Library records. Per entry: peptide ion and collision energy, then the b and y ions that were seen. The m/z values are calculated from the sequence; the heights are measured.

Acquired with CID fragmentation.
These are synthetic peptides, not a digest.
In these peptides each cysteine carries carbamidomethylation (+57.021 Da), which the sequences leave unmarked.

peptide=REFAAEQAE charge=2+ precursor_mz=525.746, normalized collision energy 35
219.098:18.0 <y2>, 286.151:3.0 <b2>
347.156:9.0 <y3>, 352.672:5.0 <b6 2+>
416.701:22.0 <b7 2+>, 433.219:7.0 <b3>
452.220:100.0 <b8 2+>, 476.199:19.0 <y4>
504.257:16.0 <b4>, 547.236:7.0 <y5>
575.294:38.0 <b5>, 618.273:6.0 <y6>
704.336:27.0 <b6>, 765.341:2.0 <y7>
832.395:49.0 <b7>, 903.432:43.0 <b8>

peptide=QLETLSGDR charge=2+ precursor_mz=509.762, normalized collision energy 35
175.119:1.0 <y1>, 242.150:8.0 <b2>
324.669:100.0 <y6 2+>, 371.193:11.0 <b3>
389.190:8.0 <y7 2+>, 648.331:76.0 <y6>
777.374:27.0 <y7>

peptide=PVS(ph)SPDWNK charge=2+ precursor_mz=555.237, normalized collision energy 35
197.128:4.0 <b2>, 261.156:2.0 <y2>
364.127:5.0 <b3>, 447.235:11.0 <y3>
451.159:3.0 <b4>, 457.176:2.0 <y7 2+>
506.710:100.0 <y8 2+>, 659.315:11.0 <y5>
663.239:6.0 <b6>, 746.347:8.0 <y6>
913.345:8.0 <y7>

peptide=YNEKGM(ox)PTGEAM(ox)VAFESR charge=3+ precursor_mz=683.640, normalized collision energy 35
262.151:19.0 <y2>, 269.635:2.0 <y4 2+>
305.153:1.0 <y5 2+>, 354.687:3.0 <y6 2+>
391.194:22.0 <y3>, 407.156:2.0 <b3>
418.684:3.0 <b7 2+>, 428.205:13.0 <y7 2+>
463.724:15.0 <y8 2+>, 469.208:13.0 <b8 2+>
497.719:6.0 <b9 2+>, 528.245:3.0 <y9 2+>
535.251:20.0 <b4>, 538.262:65.0 <y4>
556.756:9.0 <y10 2+>, 562.240:17.0 <b10 2+>
592.273:7.0 <b5>, 597.758:24.0 <b11 2+>
607.280:7.0 <y11 2+>, 609.299:97.0 <y5>
655.806:100.0 <y12 2+>, 671.276:45.0 <b12 2+>
708.367:49.0 <y6>, 720.810:41.0 <b13 2+>
729.324:4.0 <y13 2+>, 739.308:55.0 <b6>
756.329:30.0 <b14 2+>, 757.834:12.0 <y14 2+>
821.882:12.0 <y15 2+>, 829.863:18.0 <b15 2+>
836.361:3.0 <b7>, 855.403:34.0 <y7>
886.403:4.0 <y16 2+>, 894.384:32.0 <b16 2+>
926.440:23.0 <y8>, 937.408:16.0 <b8>
943.425:7.0 <y17 2+>, 994.430:4.0 <b9>
1055.483:4.0 <y9>, 1112.504:13.0 <y10>
1123.472:14.0 <b10>, 1194.510:6.0 <b11>
1213.552:1.0 <y11>, 1310.604:3.0 <y12>

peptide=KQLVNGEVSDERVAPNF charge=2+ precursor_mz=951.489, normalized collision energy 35
370.245:4.8 <b3>, 377.182:22.9 <y3>
448.219:4.8 <y4>, 469.313:8.4 <b4>
535.777:1.2 <b10 2+>, 547.287:1.2 <y5>
567.283:1.2 <y10 2+>, 583.356:3.6 <b5>
631.804:1.2 <y11 2+>, 640.378:2.4 <b6>
678.349:2.4 <b12 2+>, 703.389:15.7 <y6>
717.336:1.2 <y13 2+>, 727.884:27.7 <b13 2+>
763.402:26.5 <b14 2+>, 769.420:13.3 <b7>
811.928:7.2 <b15 2+>, 823.413:6.0 <y15 2+>
832.431:100.0 <y7>, 868.489:33.7 <b8>
887.442:28.9 <y16 2+>, 1034.490:39.8 <y9>
1070.548:61.4 <b10>, 1133.559:32.5 <y10>
1199.590:6.0 <b11>, 1262.601:9.6 <y11>
1319.623:28.9 <y12>, 1355.691:4.8 <b12>
1433.666:44.6 <y13>, 1454.760:42.2 <b13>
1525.797:41.0 <b14>, 1532.734:19.3 <y14>
1645.818:20.5 <y15>, 1773.877:2.4 <y16>

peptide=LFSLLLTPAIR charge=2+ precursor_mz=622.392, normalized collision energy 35
261.160:5.0 <b2>, 288.203:1.0 <y2>
348.192:4.0 <b3>, 392.258:1.0 <y7 2+>
456.293:63.0 <y4>, 461.276:8.0 <b4>
492.316:7.0 <y9 2+>, 557.341:100.0 <y5>
565.850:10.0 <y10 2+>, 574.360:41.0 <b5>
670.425:88.0 <y6>, 687.444:44.0 <b6>
783.509:31.0 <y7>, 788.492:28.0 <b7>
896.593:5.0 <y8>, 956.582:1.0 <b9>
983.625:21.0 <y9>, 1069.666:5.0 <b10>

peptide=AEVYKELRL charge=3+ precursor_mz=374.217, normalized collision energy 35
201.087:14.0 <b2>, 300.155:1.0 <b3>
329.716:2.0 <y5 2+>, 401.287:1.0 <y3>
411.248:11.0 <y6 2+>, 460.782:100.0 <y7 2+>
525.303:9.0 <y8 2+>, 530.330:2.0 <y4>

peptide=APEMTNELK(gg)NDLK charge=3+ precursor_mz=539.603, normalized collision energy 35
169.097:7.3 <b2>, 260.197:78.1 <y2>
298.140:9.8 <b3>, 366.206:17.1 <y5 2+>
375.224:7.3 <y3>, 422.748:26.8 <y6 2+>
429.180:7.3 <b4>, 487.269:4.9 <y7 2+>
489.267:51.2 <y4>, 530.228:14.6 <b5>
564.771:7.3 <b9 2+>, 594.815:24.4 <y9 2+>
644.271:17.1 <b6>, 660.335:24.4 <y10 2+>
679.306:100.0 <b11 2+>, 724.856:95.1 <y11 2+>
731.405:58.5 <y5>, 735.848:9.8 <b12 2+>
773.313:70.8 <b7>, 844.489:12.2 <y6>
886.398:14.6 <b8>, 973.531:2.4 <y7>

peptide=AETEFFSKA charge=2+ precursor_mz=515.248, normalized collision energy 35
201.087:28.0 <b2>, 218.150:6.0 <y2>
302.135:8.0 <b3>, 305.182:13.0 <y3>
364.684:5.0 <y6 2+>, 415.208:10.0 <y7 2+>
431.177:19.0 <b4>, 452.250:22.0 <y4>
470.724:100.0 <b8 2+>, 479.729:4.0 <y8 2+>
578.246:37.0 <b5>, 599.319:21.0 <y5>
725.314:30.0 <b6>, 728.361:15.0 <y6>
812.346:22.0 <b7>, 829.409:77.0 <y7>
940.441:13.0 <b8>

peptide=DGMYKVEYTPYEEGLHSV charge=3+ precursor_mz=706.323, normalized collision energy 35
298.131:3.4 <b5 2+>, 304.096:6.9 <b3>
342.177:10.3 <y3>, 385.688:3.4 <y7 2+>
455.261:5.2 <y4>, 467.159:5.2 <b4>
493.718:8.6 <b8 2+>, 512.283:19.0 <y5>
515.746:100.0 <y9 2+>, 544.242:39.6 <b9 2+>
566.269:22.4 <y10 2+>, 592.768:34.5 <b10 2+>
595.254:5.2 <b5>, 641.325:20.7 <y6>
647.801:63.8 <y11 2+>, 674.300:43.1 <b11 2+>
694.323:31.0 <b6>, 738.821:12.1 <b12 2+>
761.857:1.7 <y13 2+>, 770.368:20.7 <y7>
803.343:20.7 <b13 2+>, 823.365:10.3 <b7>
825.904:6.9 <y14 2+>, 831.853:8.6 <b14 2+>
888.395:25.9 <b15 2+>, 907.436:19.0 <y15 2+>
933.431:13.8 <y8>, 956.925:13.8 <b16 2+>
972.956:1.7 <y16 2+>, 986.429:19.0 <b8>
1000.441:12.1 <b17 2+>, 1001.467:5.2 <y17 2+>
1030.484:50.0 <y9>, 1087.476:53.5 <b9>
1131.532:3.4 <y10>

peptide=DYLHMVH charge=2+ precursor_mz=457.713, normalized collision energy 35
156.077:34.0 <y1>, 255.145:15.0 <y2>
262.126:19.0 <y4 2+>, 279.098:66.0 <b2>
318.668:69.0 <y5 2+>, 380.178:2.0 <b6 2+>
386.186:38.0 <y3>, 392.182:31.0 <b3>
400.200:97.0 <y6 2+>, 523.245:100.0 <y4>
529.241:18.0 <b4>, 636.329:71.0 <y5>
660.281:15.0 <b5>, 759.349:48.0 <b6>

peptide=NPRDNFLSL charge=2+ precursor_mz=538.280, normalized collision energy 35
219.134:47.2 <y2>, 332.218:6.6 <y3>
368.204:2.2 <b3>, 372.675:3.3 <b6 2+>
429.217:13.2 <b7 2+>, 432.732:2.2 <y7 2+>
472.733:47.2 <b8 2+>, 479.286:3.3 <y4>
481.259:12.1 <y8 2+>, 483.231:2.2 <b4>
597.274:5.5 <b5>, 744.342:23.1 <b6>
857.426:100.0 <b7>, 864.457:2.2 <y7>
944.458:9.9 <b8>

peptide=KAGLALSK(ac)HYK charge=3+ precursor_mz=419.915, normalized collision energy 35
147.113:2.0 <y1>, 155.592:1.0 <y2 2+>
309.174:2.0 <y4 2+>, 310.176:12.0 <y2>
352.690:12.0 <y5 2+>, 370.245:2.0 <b4>
409.232:10.0 <y6 2+>, 441.282:10.0 <b5>
444.751:4.0 <y7 2+>, 447.235:3.0 <y3>
474.785:8.0 <b9 2+>, 501.293:9.0 <y8 2+>
529.803:24.0 <y9 2+>, 554.366:4.0 <b6>
556.317:11.0 <b10 2+>, 565.322:100.0 <y10 2+>
617.341:5.0 <y4>, 704.373:17.0 <y5>
811.504:1.0 <b8>, 817.457:3.0 <y6>
888.494:1.0 <y7>